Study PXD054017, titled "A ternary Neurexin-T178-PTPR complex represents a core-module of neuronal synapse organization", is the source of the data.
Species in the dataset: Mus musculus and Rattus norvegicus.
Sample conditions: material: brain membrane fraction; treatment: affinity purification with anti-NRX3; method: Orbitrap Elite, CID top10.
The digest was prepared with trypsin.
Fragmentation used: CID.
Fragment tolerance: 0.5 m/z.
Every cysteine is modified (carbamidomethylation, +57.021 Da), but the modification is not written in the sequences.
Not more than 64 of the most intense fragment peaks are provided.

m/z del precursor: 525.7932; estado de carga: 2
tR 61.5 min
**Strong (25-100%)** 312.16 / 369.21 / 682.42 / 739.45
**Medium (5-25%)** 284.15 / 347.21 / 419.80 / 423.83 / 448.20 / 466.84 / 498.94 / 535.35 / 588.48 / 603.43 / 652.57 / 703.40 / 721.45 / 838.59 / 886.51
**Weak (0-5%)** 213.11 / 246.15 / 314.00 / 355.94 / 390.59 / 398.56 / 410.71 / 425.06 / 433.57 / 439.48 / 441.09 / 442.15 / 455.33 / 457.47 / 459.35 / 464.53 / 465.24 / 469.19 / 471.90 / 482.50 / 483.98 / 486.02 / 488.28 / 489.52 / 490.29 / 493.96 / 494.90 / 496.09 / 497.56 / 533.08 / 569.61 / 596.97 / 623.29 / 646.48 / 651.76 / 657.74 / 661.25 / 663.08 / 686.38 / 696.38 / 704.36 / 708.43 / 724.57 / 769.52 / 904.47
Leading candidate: (+27.99)-LAVGFSTTVK (85%)
Mods: formylation on the N-terminus; Elemental formula: C48H79N11O15; Theoretical neutral mass: 1049.5757 Da; Explained intensity: 66%; Bond coverage: 8 of 9; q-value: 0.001; Order not shown by the fragments: L1-A2
Fragment assignments: 213.11 [b2], 246.15 [y2], 284.15 [a3], 312.16 [b3], 347.21 [y3], 369.21 [b4], 419.80 [y8++], 448.20 [y4], 488.28 [a5], 535.35 [y5], 603.43 [b6], 682.42 [y6], 686.38 [b7-H2O], 721.45 [y7-H2O], 739.45 [y7], 886.51 [b9-H2O], 904.47 [b9]